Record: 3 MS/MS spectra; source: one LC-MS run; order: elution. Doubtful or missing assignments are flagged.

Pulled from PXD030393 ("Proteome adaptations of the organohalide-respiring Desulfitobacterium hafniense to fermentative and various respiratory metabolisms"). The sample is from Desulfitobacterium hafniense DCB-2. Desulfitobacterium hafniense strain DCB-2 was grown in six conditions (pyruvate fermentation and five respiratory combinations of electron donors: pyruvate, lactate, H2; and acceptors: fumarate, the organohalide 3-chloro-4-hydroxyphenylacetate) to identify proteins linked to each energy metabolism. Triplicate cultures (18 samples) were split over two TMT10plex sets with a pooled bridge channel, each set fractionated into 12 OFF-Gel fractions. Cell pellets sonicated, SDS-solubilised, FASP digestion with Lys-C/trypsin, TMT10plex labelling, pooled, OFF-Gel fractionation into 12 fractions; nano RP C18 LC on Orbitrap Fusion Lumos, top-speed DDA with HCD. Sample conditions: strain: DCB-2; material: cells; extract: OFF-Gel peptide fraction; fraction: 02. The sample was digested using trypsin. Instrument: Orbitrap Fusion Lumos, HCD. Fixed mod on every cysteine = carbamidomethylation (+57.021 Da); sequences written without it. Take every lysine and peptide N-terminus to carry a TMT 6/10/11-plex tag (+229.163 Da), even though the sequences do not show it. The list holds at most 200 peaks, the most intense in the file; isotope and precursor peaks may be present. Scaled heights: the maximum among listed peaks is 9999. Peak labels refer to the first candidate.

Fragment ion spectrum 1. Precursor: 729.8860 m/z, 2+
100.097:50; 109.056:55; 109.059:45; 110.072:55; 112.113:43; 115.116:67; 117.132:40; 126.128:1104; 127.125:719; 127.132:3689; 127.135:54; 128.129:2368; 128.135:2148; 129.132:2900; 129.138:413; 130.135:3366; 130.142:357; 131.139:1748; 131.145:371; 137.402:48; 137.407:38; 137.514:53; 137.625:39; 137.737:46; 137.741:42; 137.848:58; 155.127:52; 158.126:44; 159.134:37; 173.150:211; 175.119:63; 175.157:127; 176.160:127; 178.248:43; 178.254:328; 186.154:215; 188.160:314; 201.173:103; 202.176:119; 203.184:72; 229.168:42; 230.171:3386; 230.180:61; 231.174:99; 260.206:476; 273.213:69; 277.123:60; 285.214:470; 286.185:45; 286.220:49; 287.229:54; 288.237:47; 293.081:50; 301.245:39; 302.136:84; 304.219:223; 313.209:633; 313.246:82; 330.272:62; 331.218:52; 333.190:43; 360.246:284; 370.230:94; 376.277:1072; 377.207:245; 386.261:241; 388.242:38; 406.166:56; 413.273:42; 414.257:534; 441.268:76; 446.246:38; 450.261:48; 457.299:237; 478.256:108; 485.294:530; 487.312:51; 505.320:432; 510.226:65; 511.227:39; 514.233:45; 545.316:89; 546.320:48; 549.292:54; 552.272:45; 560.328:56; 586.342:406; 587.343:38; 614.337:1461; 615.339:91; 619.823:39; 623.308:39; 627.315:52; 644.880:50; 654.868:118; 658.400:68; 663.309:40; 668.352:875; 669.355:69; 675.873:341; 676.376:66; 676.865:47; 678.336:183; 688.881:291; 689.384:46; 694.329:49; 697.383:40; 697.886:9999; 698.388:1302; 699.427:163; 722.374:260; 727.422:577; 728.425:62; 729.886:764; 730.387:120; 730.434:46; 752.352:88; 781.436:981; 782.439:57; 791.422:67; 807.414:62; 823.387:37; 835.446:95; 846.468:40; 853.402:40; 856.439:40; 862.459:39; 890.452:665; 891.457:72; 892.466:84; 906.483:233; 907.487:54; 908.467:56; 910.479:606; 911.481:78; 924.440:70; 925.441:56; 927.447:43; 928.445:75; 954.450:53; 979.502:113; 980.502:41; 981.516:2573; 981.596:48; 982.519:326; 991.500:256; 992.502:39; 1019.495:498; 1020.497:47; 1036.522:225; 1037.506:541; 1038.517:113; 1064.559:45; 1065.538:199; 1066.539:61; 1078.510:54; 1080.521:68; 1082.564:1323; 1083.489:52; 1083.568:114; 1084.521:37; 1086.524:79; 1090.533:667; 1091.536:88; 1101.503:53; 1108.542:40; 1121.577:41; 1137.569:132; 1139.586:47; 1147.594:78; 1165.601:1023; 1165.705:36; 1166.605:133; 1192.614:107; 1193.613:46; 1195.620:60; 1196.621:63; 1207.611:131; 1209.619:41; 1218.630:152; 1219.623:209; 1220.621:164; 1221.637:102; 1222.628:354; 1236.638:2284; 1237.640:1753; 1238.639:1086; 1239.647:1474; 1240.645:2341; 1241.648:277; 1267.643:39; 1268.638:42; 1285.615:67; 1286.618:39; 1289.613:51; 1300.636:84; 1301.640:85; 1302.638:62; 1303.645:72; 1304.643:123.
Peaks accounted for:
376.277 → y1 +K
505.320 → y2 +E
668.352 → y3 +M(+31.99)
781.436 → y4 +I
910.479 → y5 +E
981.516 → y6 +A
1082.564 → y7 +T
377.207 → b1 +M(+15.99)
478.256 → b2 +T
549.292 → b3 +A
678.336 → b4 +E
791.422 → b5 +I
954.450 → b6 +M(+31.99)
1083.489 → b7 +E
487.312 → y2-H2O
892.466 → y5-H2O
1064.559 → y7-H2O
1065.538 → y7-NH3
414.257 → b2-CH4SO
485.294 → b3-CH4SO
614.337 → b4-CH4SO
727.422 → b5-CH4SO
890.452 → b6-CH4SO
1019.495 → b7-CH4SO
450.261 → a2
697.886 → p-CH4SO^2+
729.886 → p^2+
302.136 → int(TAE)
406.166 → int(EIM(+31.99))
230.171 → cleaved tag
126.128 → tag reporter
127.125 → tag reporter
127.132 → tag reporter
127.135 → tag reporter
128.129 → tag reporter
128.135 → tag reporter
129.132 → tag reporter
129.138 → tag reporter
130.135 → tag reporter
130.142 → tag reporter
131.139 → tag reporter
131.145 → tag reporter
231.174 → cleaved tag M+1
615.339 → b4-CH4SO M+1
669.355 → y3 M+1
698.388 → p-CH4SO^2+ M+1
728.425 → b5-CH4SO M+1
730.387 → p^2+ M+1
782.439 → y4 M+1
891.457 → b6-CH4SO M+1
911.481 → y5 M+1
982.519 → y6 M+1
1020.497 → b7-CH4SO M+1
1066.539 → y7-NH3 M+1
1083.568 → y7 M+1
Likeliest peptide: M(+15.99)TAEIM(+31.99)EK - probable
Molecular formula: C55[13C]8H109N11[15N]2O21S2 | Mass error: +4.3 ppm | Backbone bonds with an ion: 7 of 7 | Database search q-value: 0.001 | Protein: UPF0342 protein DSY1594 (DSY1594, Q24X59)

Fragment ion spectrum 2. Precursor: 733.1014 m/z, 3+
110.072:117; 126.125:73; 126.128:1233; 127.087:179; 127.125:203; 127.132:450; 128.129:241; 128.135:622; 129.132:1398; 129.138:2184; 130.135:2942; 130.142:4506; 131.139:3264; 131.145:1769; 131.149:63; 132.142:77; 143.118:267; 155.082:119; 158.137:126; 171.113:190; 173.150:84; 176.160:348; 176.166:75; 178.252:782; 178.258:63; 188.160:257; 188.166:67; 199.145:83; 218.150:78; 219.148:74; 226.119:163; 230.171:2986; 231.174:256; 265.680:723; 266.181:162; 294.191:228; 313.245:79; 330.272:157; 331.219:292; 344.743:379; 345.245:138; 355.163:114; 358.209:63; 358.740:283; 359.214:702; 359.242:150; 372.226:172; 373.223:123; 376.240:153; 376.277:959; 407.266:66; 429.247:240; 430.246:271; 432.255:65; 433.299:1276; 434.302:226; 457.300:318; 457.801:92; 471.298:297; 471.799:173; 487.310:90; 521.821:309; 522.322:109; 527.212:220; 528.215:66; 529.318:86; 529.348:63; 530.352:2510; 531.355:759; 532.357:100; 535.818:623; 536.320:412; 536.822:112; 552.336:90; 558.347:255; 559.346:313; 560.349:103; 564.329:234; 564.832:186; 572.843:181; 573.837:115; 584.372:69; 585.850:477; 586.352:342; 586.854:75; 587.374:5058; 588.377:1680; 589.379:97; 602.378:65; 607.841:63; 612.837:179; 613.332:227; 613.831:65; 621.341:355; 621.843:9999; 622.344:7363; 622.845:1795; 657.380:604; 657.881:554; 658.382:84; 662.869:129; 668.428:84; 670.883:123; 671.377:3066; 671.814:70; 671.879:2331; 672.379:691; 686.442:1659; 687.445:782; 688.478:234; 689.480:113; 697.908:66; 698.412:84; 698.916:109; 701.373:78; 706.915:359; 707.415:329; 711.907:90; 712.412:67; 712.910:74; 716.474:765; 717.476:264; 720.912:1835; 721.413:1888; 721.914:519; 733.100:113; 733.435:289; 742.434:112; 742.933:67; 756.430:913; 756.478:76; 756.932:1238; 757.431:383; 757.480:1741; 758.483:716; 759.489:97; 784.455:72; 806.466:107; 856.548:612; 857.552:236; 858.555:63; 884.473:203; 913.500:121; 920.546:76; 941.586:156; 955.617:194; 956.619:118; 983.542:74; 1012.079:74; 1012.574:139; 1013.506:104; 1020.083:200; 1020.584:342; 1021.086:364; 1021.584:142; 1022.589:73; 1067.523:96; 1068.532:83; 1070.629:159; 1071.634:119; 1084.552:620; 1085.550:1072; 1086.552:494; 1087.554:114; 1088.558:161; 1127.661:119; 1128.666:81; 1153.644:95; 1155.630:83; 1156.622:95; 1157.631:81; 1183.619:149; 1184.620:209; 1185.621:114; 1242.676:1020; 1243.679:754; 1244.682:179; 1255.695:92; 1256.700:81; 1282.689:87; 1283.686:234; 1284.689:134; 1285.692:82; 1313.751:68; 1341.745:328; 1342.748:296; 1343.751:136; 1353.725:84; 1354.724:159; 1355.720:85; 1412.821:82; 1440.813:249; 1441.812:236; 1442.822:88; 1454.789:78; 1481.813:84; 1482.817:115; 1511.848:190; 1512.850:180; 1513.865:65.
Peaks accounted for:
376.277 → y1 +K
433.299 → y2 +G
530.352 → y3 +P
265.680 → y3^2+
587.374 → y4 +G
294.191 → y4^2+
686.442 → y5 +V
757.480 → y6 +A
856.548 → y7 +V
955.617 → y8 +V
1481.813 → y13
359.214 → b1 +E
716.474 → b2 +K
358.740 → b2^2+
407.266 → b3^2+ +P
941.586 → b4 +Q
471.298 → b4^2+
1070.629 → b5 +E
535.818 → b5^2+
564.329 → b6^2+ +G
1242.676 → b7 +D
621.843 → b7^2+
1341.745 → b8 +V
671.377 → b8^2+
1440.813 → b9 +V
720.912 → b9^2+
1511.848 → b10 +A
756.430 → b10^2+
612.837 → b7-H2O^2+
613.332 → b7-NH3^2+
662.869 → b8-NH3^2+
711.907 → b9-H2O^2+
331.219 → a1
688.478 → a2
1313.751 → a8
1412.821 → a9
733.100 → p^3+
127.087 → int(GP-CO)
143.118 → int(VA-CO)
155.082 → int(GP)
171.113 → int(VA)
199.145 → int(VV)
226.119 → int(PQ)
355.163 → int(PQE)
527.212 → int(PQEGD)
230.171 → cleaved tag
126.125 → tag reporter
126.128 → tag reporter
127.125 → tag reporter
127.132 → tag reporter
128.129 → tag reporter
128.135 → tag reporter
129.132 → tag reporter
129.138 → tag reporter
130.135 → tag reporter
130.142 → tag reporter
131.139 → tag reporter
131.145 → tag reporter
131.149 → tag reporter
132.142 → tag reporter M+1
231.174 → cleaved tag M+1
266.181 → y3^2+ M+1
359.242 → b2^2+ M+1
434.302 → y2 M+1
471.799 → b4^2+ M+1
528.215 → int(PQEGD) M+1
531.355 → y3 M+1
532.357 → y3 M+2
536.320 → b5^2+ M+1
536.822 → b5^2+ M+2
564.832 → b6^2+ M+1
588.377 → y4 M+1
589.379 → y4 M+2
613.831 → b7-NH3^2+ M+1
622.344 → b7^2+ M+1
622.845 → b7^2+ M+2
671.879 → b8^2+ M+1
672.379 → b8^2+ M+2
687.445 → y5 M+1
689.480 → a2 M+1
712.412 → b9-H2O^2+ M+1
712.910 → b9-H2O^2+ M+2
717.476 → b2 M+1
721.413 → b9^2+ M+1
721.914 → b9^2+ M+2
733.435 → p^3+ M+1
756.932 → b10^2+ M+1
757.431 → b10^2+ M+2
758.483 → y6 M+1
759.489 → y6 M+2
857.552 → y7 M+1
858.555 → y7 M+2
956.619 → y8 M+1
1071.634 → b5 M+1
1243.679 → b7 M+1
1244.682 → b7 M+2
1342.748 → b8 M+1
1343.751 → b8 M+2
1441.812 → b9 M+1
1442.822 → b9 M+2
1482.817 → y13 M+1
1512.850 → b10 M+1
1513.865 → b10 M+2
Likeliest peptide: EKPQEGDVVAVGPGK - favoured

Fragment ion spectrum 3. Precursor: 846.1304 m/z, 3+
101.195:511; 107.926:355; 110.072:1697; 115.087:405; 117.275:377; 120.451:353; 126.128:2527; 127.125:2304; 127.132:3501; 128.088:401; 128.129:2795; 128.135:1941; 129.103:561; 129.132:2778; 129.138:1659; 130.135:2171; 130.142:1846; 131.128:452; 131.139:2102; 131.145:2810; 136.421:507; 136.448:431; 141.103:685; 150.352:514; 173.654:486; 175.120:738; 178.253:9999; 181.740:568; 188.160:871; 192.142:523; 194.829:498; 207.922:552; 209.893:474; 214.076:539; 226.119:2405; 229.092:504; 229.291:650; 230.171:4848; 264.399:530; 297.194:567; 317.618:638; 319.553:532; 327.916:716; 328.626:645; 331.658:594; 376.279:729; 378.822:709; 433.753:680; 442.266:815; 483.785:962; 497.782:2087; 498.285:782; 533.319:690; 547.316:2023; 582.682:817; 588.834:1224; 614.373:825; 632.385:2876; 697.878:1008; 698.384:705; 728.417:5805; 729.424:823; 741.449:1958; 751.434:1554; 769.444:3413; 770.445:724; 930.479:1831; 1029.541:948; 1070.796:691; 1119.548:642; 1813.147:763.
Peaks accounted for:
376.279 → y1 +K
728.417 → y5
930.479 → y7 +SD
1029.541 → y8 +V
632.385 → b4
769.444 → b5 +H
433.753 → b6^2+ +P
497.782 → b7^2+ +Q
547.316 → b8^2+ +V
697.878 → b11^2+ +TAE
614.373 → b4-H2O
751.434 → b5-H2O
588.834 → b9-H2O^2+
741.449 → a5
110.072 → imm(H)
230.171 → cleaved tag
126.128 → tag reporter
127.125 → tag reporter
127.132 → tag reporter
128.129 → tag reporter
128.135 → tag reporter
129.132 → tag reporter
129.138 → tag reporter
130.135 → tag reporter
130.142 → tag reporter
131.139 → tag reporter
131.145 → tag reporter
498.285 → b7^2+ M+1
698.384 → b11^2+ M+1
729.424 → y5 M+1
770.445 → b5 M+1
Likeliest peptide: LTTSHPQVTAELVSDPAD(-18.01)SK - uncertain; alternatively LTTSHPQVTAELVSDPADS(-18.01)K - outside chance
Same sequence; the site is what is uncertain.
Protein: Putative cell wall binding repeat 2-containing protein (Dhaf_4483, B8FWI6)